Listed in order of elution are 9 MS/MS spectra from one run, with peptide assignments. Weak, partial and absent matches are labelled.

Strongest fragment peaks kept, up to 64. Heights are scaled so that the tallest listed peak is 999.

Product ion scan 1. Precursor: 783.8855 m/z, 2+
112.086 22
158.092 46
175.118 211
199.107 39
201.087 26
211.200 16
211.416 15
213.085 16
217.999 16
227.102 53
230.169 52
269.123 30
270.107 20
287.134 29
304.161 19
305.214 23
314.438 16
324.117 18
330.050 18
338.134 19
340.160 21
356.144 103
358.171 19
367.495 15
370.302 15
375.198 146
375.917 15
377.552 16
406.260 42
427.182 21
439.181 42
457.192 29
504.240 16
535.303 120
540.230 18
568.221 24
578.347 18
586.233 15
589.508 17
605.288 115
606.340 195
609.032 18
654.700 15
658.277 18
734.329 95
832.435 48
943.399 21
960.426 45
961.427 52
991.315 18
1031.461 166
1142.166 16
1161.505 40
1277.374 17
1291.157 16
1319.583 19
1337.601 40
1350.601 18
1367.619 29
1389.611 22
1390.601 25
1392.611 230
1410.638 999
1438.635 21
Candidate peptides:
#1 [+304.2071]-TEAPEETEAER with an M+1 precursor: high
PTMs: a TMTpro tag on the N-terminus
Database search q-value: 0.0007
Order taken from the database: P4-E5
Marked peaks:
112.086 22 imm R-NH3
158.092 46 y1-NH3
175.118 211 y1
199.107 39 n/a
201.087 26 n/a
211.200 16 n/a
211.416 15 n/a
213.085 16 n/a
217.999 16 n/a
227.102 53 n/a
230.169 52 n/a
269.123 30 n/a
270.107 20 n/a
287.134 29 y2-NH3
304.161 19 y2
305.214 23 tag ion
314.438 16 n/a
324.117 18 n/a
330.050 18 n/a
338.134 19 internal PEE-H2O
340.160 21 n/a
356.144 103 internal PEE
358.171 19 y3-NH3
367.495 15 n/a
370.302 15 n/a
375.198 146 y3
375.917 15 n/a
377.552 16 n/a
406.260 42 b1
427.182 21 internal EAPE
439.181 42 n/a
457.192 29 internal PEET
504.240 16 y4
535.303 120 b2
540.230 18 n/a
568.221 24 n/a
578.347 18 a3
586.233 15 internal PEETE
589.508 17 n/a
605.288 115 y5
606.340 195 b3
609.032 18 n/a
654.700 15 n/a
658.277 18 n/a
734.329 95 y6
832.435 48 b5
943.399 21 y8-NH3
960.426 45 y8
961.427 52 y8 isotope
991.315 18 n/a
1031.461 166 y9
1142.166 16 n/a
1161.505 40 n/a
1277.374 17 n/a
1291.157 16 n/a
1319.583 19 n/a
1337.601 40 n/a
1350.601 18 n/a
1367.619 29 n/a
1389.611 22 n/a
1390.601 25 n/a
1392.611 230 n/a
1410.638 999 n/a
1438.635 21 n/a

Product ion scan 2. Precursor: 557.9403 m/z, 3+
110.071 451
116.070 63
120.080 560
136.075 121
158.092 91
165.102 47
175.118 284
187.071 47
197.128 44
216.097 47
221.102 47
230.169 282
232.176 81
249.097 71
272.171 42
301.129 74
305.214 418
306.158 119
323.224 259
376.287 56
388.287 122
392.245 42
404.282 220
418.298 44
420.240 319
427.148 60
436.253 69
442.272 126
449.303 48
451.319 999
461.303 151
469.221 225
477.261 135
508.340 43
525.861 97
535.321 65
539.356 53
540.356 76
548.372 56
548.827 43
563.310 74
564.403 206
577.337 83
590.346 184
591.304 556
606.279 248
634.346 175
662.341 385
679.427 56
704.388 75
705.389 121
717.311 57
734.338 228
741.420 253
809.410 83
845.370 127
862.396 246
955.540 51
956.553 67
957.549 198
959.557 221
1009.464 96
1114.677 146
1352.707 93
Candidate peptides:
#1 [+304.2071]-N[+0.9840]GNAFQQHYMR with an M+1 precursor: fairly high
PTMs: a TMTpro tag on the N-terminus and deamidation on N1
Order taken from the database: none
Marked peaks:
110.071 451 imm H
116.070 63 n/a
120.080 560 imm F
136.075 121 imm Y
158.092 91 y1-NH3
165.102 47 n/a
175.118 284 y1
187.071 47 n/a
197.128 44 n/a
216.097 47 n/a
221.102 47 n/a
230.169 282 n/a
232.176 81 n/a
249.097 71 n/a
272.171 42 n/a
301.129 74 internal HY
305.214 418 tag ion
306.158 119 y2
323.224 259 n/a
376.287 56 n/a
388.287 122 n/a
392.245 42 a1
404.282 220 n/a
418.298 44 n/a
420.240 319 b1
427.148 60 n/a
436.253 69 n/a
442.272 126 n/a
449.303 48 n/a
451.319 999 n/a
461.303 151 n/a
469.221 225 y3
477.261 135 b2
508.340 43 n/a
525.861 97 n/a
535.321 65 n/a
539.356 53 n/a
540.356 76 n/a
548.372 56 n/a
548.827 43 n/a
563.310 74 a3
564.403 206 n/a
577.337 83 n/a
590.346 184 n/a
591.304 556 b3
606.279 248 y4
634.346 175 a4
662.341 385 b4
679.427 56 n/a
704.388 75 n/a
705.389 121 n/a
717.311 57 y5-NH3
734.338 228 y5
741.420 253 n/a
809.410 83 b5
845.370 127 y6-NH3
862.396 246 y6
955.540 51 n/a
956.553 67 n/a
957.549 198 n/a
959.557 221 n/a
1009.464 96 y7
1114.677 146 n/a
1352.707 93 n/a

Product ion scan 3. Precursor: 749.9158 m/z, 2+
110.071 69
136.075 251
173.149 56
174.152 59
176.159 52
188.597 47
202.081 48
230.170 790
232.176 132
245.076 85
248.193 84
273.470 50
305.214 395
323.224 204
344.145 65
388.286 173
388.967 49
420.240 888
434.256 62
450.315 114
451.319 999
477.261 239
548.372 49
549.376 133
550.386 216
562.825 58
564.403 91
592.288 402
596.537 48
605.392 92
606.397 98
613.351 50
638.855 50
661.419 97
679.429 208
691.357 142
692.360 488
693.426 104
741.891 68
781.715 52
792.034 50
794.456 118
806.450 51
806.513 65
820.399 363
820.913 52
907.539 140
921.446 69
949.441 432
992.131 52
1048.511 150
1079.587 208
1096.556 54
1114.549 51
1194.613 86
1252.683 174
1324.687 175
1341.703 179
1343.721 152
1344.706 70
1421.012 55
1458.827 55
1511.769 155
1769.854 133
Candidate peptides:
#1 [+304.2071]-N[+0.9840]GDLDEVK[+304.2071]: high
PTMs: a TMTpro tag on the N-terminus, deamidation on N1 and a TMTpro tag on K8
Error: -0.1 ppm
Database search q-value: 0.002
Order taken from the database: none
Marked peaks:
110.071 69 n/a
136.075 251 n/a
173.149 56 n/a
174.152 59 n/a
176.159 52 n/a
188.597 47 n/a
202.081 48 n/a
230.170 790 n/a
232.176 132 n/a
245.076 85 internal DE
248.193 84 n/a
273.470 50 n/a
305.214 395 tag ion
323.224 204 n/a
344.145 65 internal DLD
388.286 173 n/a
388.967 49 n/a
420.240 888 b1
434.256 62 n/a
450.315 114 n/a
451.319 999 y1
477.261 239 b2
548.372 49 n/a
549.376 133 n/a
550.386 216 y2
562.825 58 n/a
564.403 91 n/a
592.288 402 b3
596.537 48 n/a
605.392 92 n/a
606.397 98 n/a
613.351 50 n/a
638.855 50 n/a
661.419 97 y3-H2O
679.429 208 y3
691.357 142 n/a
692.360 488 n/a
693.426 104 n/a
741.891 68 n/a
781.715 52 n/a
792.034 50 n/a
794.456 118 y4
806.450 51 n/a
806.513 65 n/a
820.399 363 b5
820.913 52 n/a
907.539 140 y5
921.446 69 a6
949.441 432 b6
992.131 52 n/a
1048.511 150 b7
1079.587 208 y7
1096.556 54 n/a
1114.549 51 n/a
1194.613 86 n/a
1252.683 174 n/a
1324.687 175 n/a
1341.703 179 n/a
1343.721 152 n/a
1344.706 70 n/a
1421.012 55 n/a
1458.827 55 n/a
1511.769 155 n/a
1769.854 133 n/a

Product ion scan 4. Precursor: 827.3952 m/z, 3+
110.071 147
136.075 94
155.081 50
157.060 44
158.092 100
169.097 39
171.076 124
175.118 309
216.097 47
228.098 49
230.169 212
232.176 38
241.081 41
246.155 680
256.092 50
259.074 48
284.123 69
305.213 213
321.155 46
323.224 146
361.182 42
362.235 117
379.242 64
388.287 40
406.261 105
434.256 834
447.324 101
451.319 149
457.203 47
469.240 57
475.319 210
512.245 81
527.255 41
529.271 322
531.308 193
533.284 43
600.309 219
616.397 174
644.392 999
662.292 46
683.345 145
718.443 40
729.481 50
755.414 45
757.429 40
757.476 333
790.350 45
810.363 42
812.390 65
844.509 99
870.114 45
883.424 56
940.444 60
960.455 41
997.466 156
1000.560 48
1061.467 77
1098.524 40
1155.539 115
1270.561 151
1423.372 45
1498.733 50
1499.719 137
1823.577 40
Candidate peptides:
#1 [+304.2071]-EPLLSSSENGTGGAEM[+15.9949]APADAR: fairly high
PTMs: a TMTpro tag on the N-terminus and oxidation on M16
Error: -7.4 ppm
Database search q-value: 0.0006
Order taken from the database: S6-T11, G12-M16, P18-A19
Marked peaks:
110.071 147 n/a
136.075 94 n/a
155.081 50 n/a
157.060 44 n/a
158.092 100 y1-NH3
169.097 39 internal AP
171.076 124 n/a
175.118 309 y1
216.097 47 internal GTG
228.098 49 n/a
230.169 212 n/a
232.176 38 n/a
241.081 41 n/a
246.155 680 y2
256.092 50 n/a
259.074 48 n/a
284.123 69 internal PAD
305.213 213 tag ion
321.155 46 n/a
323.224 146 n/a
361.182 42 y3
362.235 117 n/a
379.242 64 n/a
388.287 40 n/a
406.261 105 a1
434.256 834 b1
447.324 101 n/a
451.319 149 n/a
457.203 47 n/a
469.240 57 n/a
475.319 210 n/a
512.245 81 y5-NH3
527.255 41 n/a
529.271 322 y5
531.308 193 b2
533.284 43 n/a
600.309 219 y6
616.397 174 a3
644.392 999 b3
662.292 46 n/a
683.345 145 y7-CH4SO
718.443 40 n/a
729.481 50 a4
755.414 45 n/a
757.429 40 n/a
757.476 333 b4
790.350 45 n/a
810.363 42 n/a
812.390 65 y8-CH4SO
844.509 99 b5
870.114 45 n/a
883.424 56 y9-CH4SO
940.444 60 y10-CH4SO
960.455 41 n/a
997.466 156 y11-CH4SO
1000.560 48 b7-H2O
1061.467 77 y11
1098.524 40 n/a
1155.539 115 y13-CH4SO
1270.561 151 n/a
1423.372 45 n/a
1498.733 50 n/a
1499.719 137 n/a
1823.577 40 n/a

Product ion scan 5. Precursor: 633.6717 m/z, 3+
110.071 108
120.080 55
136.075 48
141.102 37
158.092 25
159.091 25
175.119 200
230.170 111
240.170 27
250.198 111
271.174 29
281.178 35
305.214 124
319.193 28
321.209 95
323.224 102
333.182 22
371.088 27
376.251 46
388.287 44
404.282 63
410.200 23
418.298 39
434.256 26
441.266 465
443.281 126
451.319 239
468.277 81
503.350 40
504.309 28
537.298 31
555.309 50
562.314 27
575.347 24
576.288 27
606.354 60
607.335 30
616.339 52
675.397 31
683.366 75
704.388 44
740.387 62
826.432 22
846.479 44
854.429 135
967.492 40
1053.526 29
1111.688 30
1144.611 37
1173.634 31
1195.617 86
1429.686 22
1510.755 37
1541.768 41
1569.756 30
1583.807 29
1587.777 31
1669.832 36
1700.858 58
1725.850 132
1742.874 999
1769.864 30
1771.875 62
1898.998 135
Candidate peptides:
#1 [+304.2071]-AQAEAQQPVFNTLR + a sodium ion in place of a proton (+21.982 Da) (site open): low
Marked peaks:
110.071 108 n/a
120.080 55 imm F
136.075 48 n/a
141.102 37 n/a
158.092 25 y1-NH3
159.091 25 n/a
175.119 200 y1
230.170 111 n/a
240.170 27 n/a
250.198 111 n/a
271.174 29 y2-NH3
281.178 35 n/a
305.214 124 tag ion
319.193 28 n/a
321.209 95 n/a
323.224 102 n/a
333.182 22 n/a
371.088 27 n/a
376.251 46 b1
388.287 44 n/a
404.282 63 n/a
410.200 23 n/a
418.298 39 n/a
434.256 26 n/a
441.266 465 n/a
443.281 126 n/a
451.319 239 n/a
468.277 81 n/a
503.350 40 n/a
504.309 28 b2
537.298 31 n/a
555.309 50 n/a
562.314 27 n/a
575.347 24 b3
576.288 27 n/a
606.354 60 n/a
607.335 30 n/a
616.339 52 n/a
675.397 31 n/a
683.366 75 n/a
704.388 44 n/a
740.387 62 n/a
826.432 22 n/a
846.479 44 y7
854.429 135 n/a
967.492 40 n/a
1053.526 29 b7
1111.688 30 n/a
1144.611 37 n/a
1173.634 31 y10
1195.617 86 n/a
1429.686 22 n/a
1510.755 37 b11
1541.768 41 n/a
1569.756 30 n/a
1583.807 29 n/a
1587.777 31 n/a
1669.832 36 n/a
1700.858 58 n/a
1725.850 132 n/a
1742.874 999 n/a
1769.864 30 n/a
1771.875 62 n/a
1898.998 135 precursor

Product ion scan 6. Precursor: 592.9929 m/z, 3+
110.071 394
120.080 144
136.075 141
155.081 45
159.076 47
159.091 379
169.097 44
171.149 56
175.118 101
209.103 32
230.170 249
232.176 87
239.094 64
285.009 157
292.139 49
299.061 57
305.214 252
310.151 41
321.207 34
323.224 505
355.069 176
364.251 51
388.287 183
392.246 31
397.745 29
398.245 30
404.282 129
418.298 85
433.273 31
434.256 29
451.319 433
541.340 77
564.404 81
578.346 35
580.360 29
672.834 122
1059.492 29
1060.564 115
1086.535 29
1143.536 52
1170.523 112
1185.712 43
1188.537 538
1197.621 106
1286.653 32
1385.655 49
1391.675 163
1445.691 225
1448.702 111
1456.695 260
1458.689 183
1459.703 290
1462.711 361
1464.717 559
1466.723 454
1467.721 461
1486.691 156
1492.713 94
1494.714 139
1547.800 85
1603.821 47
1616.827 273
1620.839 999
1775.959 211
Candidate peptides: unassigned

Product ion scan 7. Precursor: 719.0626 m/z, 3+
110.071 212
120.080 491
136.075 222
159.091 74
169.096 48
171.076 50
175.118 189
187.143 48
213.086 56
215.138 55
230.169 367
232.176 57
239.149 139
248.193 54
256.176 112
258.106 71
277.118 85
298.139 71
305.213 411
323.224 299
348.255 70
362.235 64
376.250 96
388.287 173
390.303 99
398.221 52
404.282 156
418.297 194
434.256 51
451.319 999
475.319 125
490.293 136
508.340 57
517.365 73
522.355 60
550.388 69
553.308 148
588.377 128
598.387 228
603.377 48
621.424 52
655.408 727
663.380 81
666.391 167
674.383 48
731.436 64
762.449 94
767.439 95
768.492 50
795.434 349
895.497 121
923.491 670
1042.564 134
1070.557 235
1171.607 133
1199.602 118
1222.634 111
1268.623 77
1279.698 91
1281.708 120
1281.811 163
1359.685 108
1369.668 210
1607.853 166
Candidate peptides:
#1 VRPAELEQFESTIGFK[+304.2071]: high
PTMs: a TMTpro tag on K16
Error: +0.7 ppm
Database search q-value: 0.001
Order taken from the database: V1-R2, P3-E5, S11-T12
Marked peaks:
110.071 212 n/a
120.080 491 b2-NH3²⁺
136.075 222 n/a
159.091 74 n/a
169.096 48 internal PA
171.076 50 n/a
175.118 189 n/a
187.143 48 internal TI-CO
213.086 56 n/a
215.138 55 internal TI
230.169 367 n/a
232.176 57 n/a
239.149 139 b2-NH3
248.193 54 n/a
256.176 112 b2
258.106 71 internal EQ
277.118 85 internal FE
298.139 71 internal PAE
305.213 411 tag ion
323.224 299 n/a
348.255 70 n/a
362.235 64 n/a
376.250 96 n/a
388.287 173 n/a
390.303 99 n/a
398.221 52 b7²⁺
404.282 156 n/a
418.297 194 n/a
434.256 51 n/a
451.319 999 y1
475.319 125 n/a
490.293 136 n/a
508.340 57 n/a
517.365 73 n/a
522.355 60 n/a
550.388 69 n/a
553.308 148 b5
588.377 128 n/a
598.387 228 y2
603.377 48 n/a
621.424 52 n/a
655.408 727 y3
663.380 81 n/a
666.391 167 b6
674.383 48 n/a
731.436 64 n/a
762.449 94 n/a
767.439 95 a7
768.492 50 y4
795.434 349 b7
895.497 121 a8
923.491 670 b8
1042.564 134 a9
1070.557 235 b9
1171.607 133 a10
1199.602 118 b10
1222.634 111 n/a
1268.623 77 b11-H2O
1279.698 91 n/a
1281.708 120 n/a
1281.811 163 n/a
1359.685 108 n/a
1369.668 210 b12-H2O
1607.853 166 n/a

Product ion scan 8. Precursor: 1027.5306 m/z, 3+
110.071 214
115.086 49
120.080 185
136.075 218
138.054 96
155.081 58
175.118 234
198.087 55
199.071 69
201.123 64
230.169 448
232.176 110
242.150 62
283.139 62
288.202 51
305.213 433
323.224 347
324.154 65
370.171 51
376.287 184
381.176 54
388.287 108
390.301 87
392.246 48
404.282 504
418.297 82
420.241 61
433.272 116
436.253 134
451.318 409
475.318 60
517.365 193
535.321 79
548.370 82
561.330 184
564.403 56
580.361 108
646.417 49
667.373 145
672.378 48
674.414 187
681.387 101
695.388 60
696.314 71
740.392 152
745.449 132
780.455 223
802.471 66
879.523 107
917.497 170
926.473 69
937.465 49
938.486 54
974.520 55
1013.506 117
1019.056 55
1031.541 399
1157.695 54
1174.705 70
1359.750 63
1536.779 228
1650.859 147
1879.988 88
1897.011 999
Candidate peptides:
#1 [+304.2071]-QQLAGN[+0.9840]GGPPEGSLDVLQSWC[+57.0215]EK[+304.2071] with an M+1 precursor: fairly high
PTMs: a TMTpro tag on the N-terminus, deamidation on N6, carbamidomethylation on C21 and a TMTpro tag on K23
Order taken from the database: P9-Q18
Marked peaks:
110.071 214 n/a
115.086 49 n/a
120.080 185 n/a
136.075 218 n/a
138.054 96 n/a
155.081 58 n/a
175.118 234 n/a
198.087 55 n/a
199.071 69 n/a
201.123 64 n/a
230.169 448 n/a
232.176 110 n/a
242.150 62 internal LAG
283.139 62 n/a
288.202 51 n/a
305.213 433 tag ion
323.224 347 n/a
324.154 65 internal PPE
370.171 51 n/a
376.287 184 n/a
381.176 54 internal GPPE
388.287 108 n/a
390.301 87 n/a
392.246 48 n/a
404.282 504 n/a
418.297 82 n/a
420.241 61 n/a
433.272 116 b1
436.253 134 n/a
451.318 409 y1
475.318 60 n/a
517.365 193 n/a
535.321 79 n/a
548.370 82 n/a
561.330 184 b2
564.403 56 n/a
580.361 108 y2
646.417 49 a3
667.373 145 n/a
672.378 48 n/a
674.414 187 b3
681.387 101 n/a
695.388 60 n/a
696.314 71 n/a
740.392 152 y3
745.449 132 b4
780.455 223 n/a
802.471 66 b5
879.523 107 n/a
917.497 170 b6
926.473 69 y4
937.465 49 n/a
938.486 54 n/a
974.520 55 b7
1013.506 117 y5
1019.056 55 n/a
1031.541 399 b8
1157.695 54 n/a
1174.705 70 n/a
1359.750 63 n/a
1536.779 228 n/a
1650.859 147 n/a
1879.988 88 n/a
1897.011 999 n/a

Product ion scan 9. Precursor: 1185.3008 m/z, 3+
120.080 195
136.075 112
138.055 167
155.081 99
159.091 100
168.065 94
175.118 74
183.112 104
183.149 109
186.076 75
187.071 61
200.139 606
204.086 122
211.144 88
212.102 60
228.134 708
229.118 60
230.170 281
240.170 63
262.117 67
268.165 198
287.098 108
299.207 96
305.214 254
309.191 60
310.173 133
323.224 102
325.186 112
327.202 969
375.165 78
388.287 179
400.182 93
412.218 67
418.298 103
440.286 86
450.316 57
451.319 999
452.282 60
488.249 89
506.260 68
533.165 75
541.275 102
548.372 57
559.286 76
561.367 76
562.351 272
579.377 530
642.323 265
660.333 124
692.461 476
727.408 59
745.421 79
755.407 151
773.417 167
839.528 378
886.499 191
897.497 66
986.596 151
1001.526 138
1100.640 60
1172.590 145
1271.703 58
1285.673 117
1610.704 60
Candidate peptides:
#1 NLVLPGIGSFTIIDGNLVSGEDAGNNFFLQK[+304.2071]: fairly high
PTMs: a TMTpro tag on K31
Error: +0.5 ppm
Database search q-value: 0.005
Order taken from the database: N1-L2, P5-A23, G24-N25
Marked peaks:
120.080 195 imm F
136.075 112 n/a
138.055 167 n/a
155.081 99 internal PG
159.091 100 n/a
168.065 94 n/a
175.118 74 n/a
183.112 104 n/a
183.149 109 internal LP-CO
186.076 75 n/a
187.071 61 internal GE
200.139 606 a2
204.086 122 n/a
211.144 88 internal LP
212.102 60 n/a
228.134 708 b2
229.118 60 internal ID
230.170 281 n/a
240.170 63 n/a
262.117 67 internal NF
268.165 198 internal LPG
287.098 108 internal DGN
299.207 96 a3
305.214 254 tag ion
309.191 60 b3-H2O
310.173 133 b3-NH3
323.224 102 n/a
325.186 112 internal PGIG
327.202 969 b3
375.165 78 n/a
388.287 179 n/a
400.182 93 internal IDGN
412.218 67 internal PGIGS
418.298 103 n/a
440.286 86 b4
450.316 57 n/a
451.319 999 y1
452.282 60 n/a
488.249 89 n/a
506.260 68 n/a
533.165 75 n/a
541.275 102 n/a
548.372 57 n/a
559.286 76 internal PGIGSF
561.367 76 y2-H2O
562.351 272 y2-NH3
579.377 530 y2
642.323 265 n/a
660.333 124 n/a
692.461 476 y3
727.408 59 n/a
745.421 79 n/a
755.407 151 n/a
773.417 167 n/a
839.528 378 y4
886.499 191 n/a
897.497 66 n/a
986.596 151 y5
1001.526 138 n/a
1100.640 60 y6
1172.590 145 n/a
1271.703 58 y8
1285.673 117 n/a
1610.704 60 n/a

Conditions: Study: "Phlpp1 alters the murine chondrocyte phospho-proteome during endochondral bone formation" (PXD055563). Species sampled: Mus musculus. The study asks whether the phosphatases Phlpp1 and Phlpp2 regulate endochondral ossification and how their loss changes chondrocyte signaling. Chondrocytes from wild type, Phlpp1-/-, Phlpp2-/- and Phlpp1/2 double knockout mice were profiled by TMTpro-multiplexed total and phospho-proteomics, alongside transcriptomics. Experimental condition: material: chondrocytes; extract: total protein (unenriched); fraction: 11. Digestion of the proteins employed trypsin. Acquisition was done on Orbitrap Fusion Lumos.